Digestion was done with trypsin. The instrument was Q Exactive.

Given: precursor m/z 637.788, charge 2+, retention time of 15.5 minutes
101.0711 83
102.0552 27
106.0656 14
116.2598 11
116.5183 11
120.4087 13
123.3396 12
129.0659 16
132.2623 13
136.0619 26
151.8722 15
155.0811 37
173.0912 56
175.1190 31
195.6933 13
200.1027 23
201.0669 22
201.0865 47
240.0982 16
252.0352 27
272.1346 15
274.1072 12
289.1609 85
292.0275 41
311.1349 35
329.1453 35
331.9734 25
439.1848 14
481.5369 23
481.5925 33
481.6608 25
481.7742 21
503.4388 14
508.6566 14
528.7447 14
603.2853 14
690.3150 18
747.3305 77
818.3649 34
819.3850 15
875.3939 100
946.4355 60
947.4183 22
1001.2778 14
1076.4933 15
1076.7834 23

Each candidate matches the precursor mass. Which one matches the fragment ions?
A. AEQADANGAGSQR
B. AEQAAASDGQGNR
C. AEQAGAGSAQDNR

Pick C, AEQAGAGSAQDNR.

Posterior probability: 99%
Fragment assignments: 175.1190 y1; 289.1609 y2; 603.2853 y5; 690.3150 y6; 747.3305 y7; 818.3649 y8; 875.3939 y9; 946.4355 y10; 201.0865 b2; 329.1453 b3; 272.1346 y2-NH3; 528.7447 y11-H2O 2+; 311.1349 b3-H2O; 173.0912 a2; 129.0659 int(AG); 200.1027 int(QA); 101.0711 Imm-Q; 102.0552 Imm-E